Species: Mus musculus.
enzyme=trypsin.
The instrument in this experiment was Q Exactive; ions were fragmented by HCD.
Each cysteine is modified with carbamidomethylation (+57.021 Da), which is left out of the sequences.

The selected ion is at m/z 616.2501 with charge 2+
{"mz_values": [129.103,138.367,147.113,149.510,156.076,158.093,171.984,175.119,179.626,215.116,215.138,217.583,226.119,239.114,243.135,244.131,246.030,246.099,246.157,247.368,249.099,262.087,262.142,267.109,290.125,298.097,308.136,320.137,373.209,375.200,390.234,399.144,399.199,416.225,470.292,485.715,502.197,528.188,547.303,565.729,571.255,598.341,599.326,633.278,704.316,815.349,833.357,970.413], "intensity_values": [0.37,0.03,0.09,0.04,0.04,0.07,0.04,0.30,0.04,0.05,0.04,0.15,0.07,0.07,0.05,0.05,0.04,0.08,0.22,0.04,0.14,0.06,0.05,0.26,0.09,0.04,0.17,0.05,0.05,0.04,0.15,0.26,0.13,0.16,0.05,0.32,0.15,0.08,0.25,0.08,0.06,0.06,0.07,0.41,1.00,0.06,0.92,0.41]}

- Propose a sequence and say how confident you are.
  #1 TCHEAGCPSGR | 99%

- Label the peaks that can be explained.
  [(175.119, "y1"), (416.225, "y4"), (633.278, "y6"), (704.316, "y7"), (833.357, "y8"), (970.413, "y9"), (485.715, "y9++"), (565.729, "y10++"), (262.087, "b2"), (399.144, "b3"), (528.188, "b4"), (158.093, "y1-NH3"), (215.116, "y2-NH3"), (399.199, "y4-NH3"), (308.136, "y6-H2O++"), (815.349, "y8-H2O"), (239.114, "internal HE-CO"), (249.099, "internal HE-H2O"), (267.109, "internal HE"), (298.097, "internal CH")]

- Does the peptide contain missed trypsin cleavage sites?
  It has none.

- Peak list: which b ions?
  b2, b3 and b4.